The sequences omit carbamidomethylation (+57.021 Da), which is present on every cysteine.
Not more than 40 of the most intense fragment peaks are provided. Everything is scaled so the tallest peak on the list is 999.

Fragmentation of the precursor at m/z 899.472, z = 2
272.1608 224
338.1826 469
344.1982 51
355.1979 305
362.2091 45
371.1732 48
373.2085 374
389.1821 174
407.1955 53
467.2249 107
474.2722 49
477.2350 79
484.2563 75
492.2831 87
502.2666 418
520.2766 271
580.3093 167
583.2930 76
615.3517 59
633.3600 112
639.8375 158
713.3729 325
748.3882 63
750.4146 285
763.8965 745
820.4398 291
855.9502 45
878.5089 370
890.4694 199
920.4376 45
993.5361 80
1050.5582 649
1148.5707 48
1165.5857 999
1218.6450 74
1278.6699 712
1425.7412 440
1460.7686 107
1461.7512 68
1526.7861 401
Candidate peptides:
  SAITFIDGDKGILEYR: 99%
PTMs: none
Molecular formula: C81H128N20O26
Fragment annotation: 272.1608 is b3; 338.1826 is y2; 344.1982 is internal ITF-H2O; 355.1979 is b4-H2O; 362.2091 is internal ITF; 373.2085 is b4; 467.2249 is y3; 477.2350 is internal TFID; 492.2831 is a5; 502.2666 is b5-H2O; 520.2766 is b5; 580.3093 is y4; 583.2930 is y10++; 615.3517 is b6-H2O; 633.3600 is b6; 639.8375 is y11++; 713.3729 is y12++; 748.3882 is b7; 750.4146 is y6; 763.8965 is y13++; 820.4398 is y14++; 855.9502 is y15++; 878.5089 is y7; 890.4694 is precursor-H2O++; 920.4376 is b9; 993.5361 is y8; 1050.5582 is y9; 1165.5857 is y10; 1218.6450 is b12; 1278.6699 is y11; 1425.7412 is y12; 1460.7686 is b14; 1526.7861 is y13

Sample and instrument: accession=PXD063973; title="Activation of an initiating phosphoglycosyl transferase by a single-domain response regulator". The analysed material came from Myxococcus xanthus DK 1622. The sample: strain: DK1622 background; material: cells. Digestion was done with trypsin. Note that the data were acquired on Orbitrap Exploris 480 with HCD fragmentation.